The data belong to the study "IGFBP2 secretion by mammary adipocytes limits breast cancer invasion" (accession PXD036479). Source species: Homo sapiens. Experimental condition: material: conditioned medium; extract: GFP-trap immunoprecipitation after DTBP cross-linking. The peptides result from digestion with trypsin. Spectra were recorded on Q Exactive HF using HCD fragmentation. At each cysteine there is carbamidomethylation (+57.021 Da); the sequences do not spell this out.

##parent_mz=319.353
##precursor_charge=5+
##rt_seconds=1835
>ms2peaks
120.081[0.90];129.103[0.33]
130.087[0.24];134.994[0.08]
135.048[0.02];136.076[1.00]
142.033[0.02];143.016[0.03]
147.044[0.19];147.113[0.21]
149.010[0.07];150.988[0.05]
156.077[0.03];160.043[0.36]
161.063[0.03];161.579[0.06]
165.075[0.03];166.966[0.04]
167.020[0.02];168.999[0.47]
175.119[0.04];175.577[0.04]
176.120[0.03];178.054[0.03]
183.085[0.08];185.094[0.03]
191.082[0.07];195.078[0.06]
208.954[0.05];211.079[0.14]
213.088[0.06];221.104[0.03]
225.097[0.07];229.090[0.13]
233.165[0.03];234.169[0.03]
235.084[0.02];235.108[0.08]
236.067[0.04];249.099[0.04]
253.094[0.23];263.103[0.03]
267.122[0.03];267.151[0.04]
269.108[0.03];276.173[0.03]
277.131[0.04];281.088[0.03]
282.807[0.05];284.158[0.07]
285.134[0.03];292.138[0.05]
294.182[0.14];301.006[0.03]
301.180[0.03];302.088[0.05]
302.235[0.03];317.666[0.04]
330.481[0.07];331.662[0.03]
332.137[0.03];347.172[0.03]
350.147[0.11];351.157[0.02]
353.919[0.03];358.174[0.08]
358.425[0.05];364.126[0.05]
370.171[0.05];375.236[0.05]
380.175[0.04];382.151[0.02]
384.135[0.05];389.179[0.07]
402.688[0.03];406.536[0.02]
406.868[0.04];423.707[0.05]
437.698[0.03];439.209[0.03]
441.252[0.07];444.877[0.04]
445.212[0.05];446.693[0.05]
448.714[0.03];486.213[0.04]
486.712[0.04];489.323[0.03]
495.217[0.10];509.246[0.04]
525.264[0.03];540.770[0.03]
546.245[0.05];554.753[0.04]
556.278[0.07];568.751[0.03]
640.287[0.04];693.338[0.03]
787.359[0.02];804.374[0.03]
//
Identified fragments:
120.081 immonium F
129.103 y1-H2O
130.087 y1-NH3
136.076 immonium Y
147.113 y1
276.173 y2-H2O
294.182 y2
347.172 y5(2+)
350.147 int(PDH)
384.135 int(DHM)
402.688 y6-NH3(2+)
406.536 y9(3+)
441.252 y3
444.877 y10(3+)
445.212 y10(3+) M+1
509.246 int(KQHD)
525.264 int(HMKQ)
540.770 y8(2+)
556.278 y4
693.338 y5
804.374 y6-NH3
Assignment: YPDHMKQHDFFK
Confidence: 0.99
Modifications: none | Chemical formula: C74H101N19O19S | Bonds covered: 8 of 11 | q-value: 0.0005 | Protein: Green fluorescent protein (GFP, P42212) | Taxon: Aequorea victoria | Order not fixed by the main ion series: Y1-P2, M5-Q7